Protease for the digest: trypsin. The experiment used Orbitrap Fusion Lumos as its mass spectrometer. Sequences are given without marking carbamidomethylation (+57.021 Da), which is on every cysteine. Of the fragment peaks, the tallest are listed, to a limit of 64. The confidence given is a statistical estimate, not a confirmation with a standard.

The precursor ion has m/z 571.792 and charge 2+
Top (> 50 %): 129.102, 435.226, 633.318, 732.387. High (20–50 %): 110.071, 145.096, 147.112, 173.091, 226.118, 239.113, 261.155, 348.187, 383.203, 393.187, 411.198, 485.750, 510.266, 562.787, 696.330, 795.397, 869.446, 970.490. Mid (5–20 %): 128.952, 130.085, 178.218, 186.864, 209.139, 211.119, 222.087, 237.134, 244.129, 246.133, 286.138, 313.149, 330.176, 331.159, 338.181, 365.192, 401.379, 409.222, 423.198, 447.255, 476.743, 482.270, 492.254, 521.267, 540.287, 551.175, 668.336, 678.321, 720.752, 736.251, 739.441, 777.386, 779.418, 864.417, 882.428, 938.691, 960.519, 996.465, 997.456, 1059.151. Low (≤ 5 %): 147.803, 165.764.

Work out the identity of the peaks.
147.112: y1
261.155: y2
348.187: y3
447.255: y4
633.318: y6
732.387: y7
869.446: y8
435.226: y8^2
970.490: y9
485.750: y9^2
521.267: y10^2
173.091: b2
411.198: b4
510.266: b5
696.330: b7
795.397: b8
882.428: b9
996.465: b10
129.102: y1-18
130.085: y1-17
244.129: y2-17
330.176: y3-18
331.159: y3-17
476.743: y9-18^2
393.187: b4-18
492.254: b5-18
678.321: b7-18
777.386: b8-18
864.417: b9-18
145.096: a2
383.203: a4
482.270: a5
668.336: a7
562.787: precursor-18^2
209.139: int HV-28
211.119: int TH-28
237.134: int HV
239.113: int TH
286.138: int VGE
338.181: int THV
423.198: int HVGE
110.071: imm(H)

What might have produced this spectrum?
#1 TATHVGEVSNK - 0.99

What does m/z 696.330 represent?
Assignment for m/z 696.330: b7, i.e. the first 7 residues (TATHVGE), charge 1+.

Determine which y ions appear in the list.
y1, y2, y3, y4, y6, y7, y8, y9 and y10.

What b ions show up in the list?
b2, b4, b5, b7, b8, b9 and b10.

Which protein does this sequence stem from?
SusC-like TonB-dependent receptor (Fjoh_3525, A5FE36), residues 720 to 730.